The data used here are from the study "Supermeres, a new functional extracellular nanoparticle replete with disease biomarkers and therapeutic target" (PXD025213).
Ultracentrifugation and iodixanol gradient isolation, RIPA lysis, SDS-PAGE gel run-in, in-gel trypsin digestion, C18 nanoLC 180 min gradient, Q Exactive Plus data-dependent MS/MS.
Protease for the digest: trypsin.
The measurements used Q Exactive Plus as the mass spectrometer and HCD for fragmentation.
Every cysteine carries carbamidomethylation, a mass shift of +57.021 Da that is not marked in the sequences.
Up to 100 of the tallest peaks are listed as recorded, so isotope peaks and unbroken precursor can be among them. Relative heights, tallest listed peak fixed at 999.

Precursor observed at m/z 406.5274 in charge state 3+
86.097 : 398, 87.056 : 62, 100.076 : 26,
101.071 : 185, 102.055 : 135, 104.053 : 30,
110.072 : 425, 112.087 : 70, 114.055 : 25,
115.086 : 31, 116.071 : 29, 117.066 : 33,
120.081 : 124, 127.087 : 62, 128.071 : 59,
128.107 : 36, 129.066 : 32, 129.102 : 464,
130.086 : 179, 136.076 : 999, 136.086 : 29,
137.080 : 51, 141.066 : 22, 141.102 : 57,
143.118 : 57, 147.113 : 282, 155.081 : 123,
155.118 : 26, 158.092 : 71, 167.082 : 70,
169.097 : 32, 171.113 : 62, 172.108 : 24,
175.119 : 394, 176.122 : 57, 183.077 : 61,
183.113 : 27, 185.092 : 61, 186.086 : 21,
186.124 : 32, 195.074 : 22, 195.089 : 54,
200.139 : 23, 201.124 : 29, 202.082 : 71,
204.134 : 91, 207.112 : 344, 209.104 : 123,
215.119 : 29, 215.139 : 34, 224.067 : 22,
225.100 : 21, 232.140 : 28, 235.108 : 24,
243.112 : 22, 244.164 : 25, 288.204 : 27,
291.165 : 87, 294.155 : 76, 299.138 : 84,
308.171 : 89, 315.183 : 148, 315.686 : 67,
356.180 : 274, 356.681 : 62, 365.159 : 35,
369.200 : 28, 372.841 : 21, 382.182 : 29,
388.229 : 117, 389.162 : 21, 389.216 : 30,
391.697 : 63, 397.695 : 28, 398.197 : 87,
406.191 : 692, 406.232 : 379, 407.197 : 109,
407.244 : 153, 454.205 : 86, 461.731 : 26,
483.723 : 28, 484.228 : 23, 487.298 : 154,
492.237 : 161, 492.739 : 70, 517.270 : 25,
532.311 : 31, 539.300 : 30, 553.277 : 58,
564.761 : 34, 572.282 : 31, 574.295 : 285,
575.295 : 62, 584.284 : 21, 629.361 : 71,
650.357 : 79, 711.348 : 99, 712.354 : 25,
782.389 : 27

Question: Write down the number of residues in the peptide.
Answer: It has 12 residues.

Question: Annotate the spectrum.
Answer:
m/z 87.056: immonium N
m/z 102.055: immonium E
m/z 110.072: immonium H
m/z 112.087: immonium R-NH3
m/z 136.076: immonium Y
m/z 137.080: immonium Y 13C
m/z 158.092: y1-NH3
m/z 175.119: y1
m/z 176.122: y1 13C
m/z 207.112: a2
m/z 235.108: b2
m/z 356.180: y7++
m/z 356.681: y7++ 13C
m/z 388.229: y4
m/z 391.697: y8++
m/z 483.723: y10-NH3++
m/z 484.228: y10-NH3++ 13C
m/z 492.237: y10++
m/z 492.739: y10++ 13C
m/z 517.270: y5
m/z 564.761: y11-H2O++
m/z 574.295: y6
m/z 575.295: y6 13C
m/z 711.348: y7
m/z 712.354: y7 13C
m/z 782.389: y8

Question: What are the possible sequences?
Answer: AYSNAHGEAAAR (firm)